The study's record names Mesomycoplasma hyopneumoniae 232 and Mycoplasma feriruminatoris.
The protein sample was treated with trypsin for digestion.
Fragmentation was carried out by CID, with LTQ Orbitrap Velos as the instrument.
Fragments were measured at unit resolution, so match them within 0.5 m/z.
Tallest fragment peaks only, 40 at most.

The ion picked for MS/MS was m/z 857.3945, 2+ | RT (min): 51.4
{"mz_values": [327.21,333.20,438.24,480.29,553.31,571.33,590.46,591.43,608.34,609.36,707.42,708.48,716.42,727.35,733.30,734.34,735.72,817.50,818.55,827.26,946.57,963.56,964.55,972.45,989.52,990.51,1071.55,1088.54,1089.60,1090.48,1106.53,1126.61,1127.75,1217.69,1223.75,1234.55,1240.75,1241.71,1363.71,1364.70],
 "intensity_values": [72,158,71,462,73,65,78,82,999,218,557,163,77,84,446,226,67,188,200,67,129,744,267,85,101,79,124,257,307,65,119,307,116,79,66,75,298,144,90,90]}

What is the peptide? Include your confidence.
ENTENYQQVQFSAR, 99%

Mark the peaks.
y5 (608.34) | y8 (963.56) | y6 (707.42) | y4 (480.29) | b6-H2O (733.30) | y9 (1126.61) | y10 (1240.75) | y8 isotope (964.55) | b9-H2O (1088.54) | y5 isotope (609.36) | y7-NH3 (818.55) | y7-H2O (817.50) | y6 isotope (708.48) | y3 (333.20) | y10 isotope (1241.71) | y8-NH3 (946.57) | b9 (1106.53) | y9 isotope (1127.75) | b8-H2O (989.52) | b11-H2O (1363.71) | b11-H2O isotope (1364.70) | b10-NH3 (1217.69) | y5-H2O (590.46) | b10 (1234.55) | b3-H2O (327.21) | y10-NH3 (1223.75) | b5-NH3 (571.33)

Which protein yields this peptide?
Lipoprotein (mhp424, Q600N1, Mesomycoplasma hyopneumoniae), residues 72 to 85.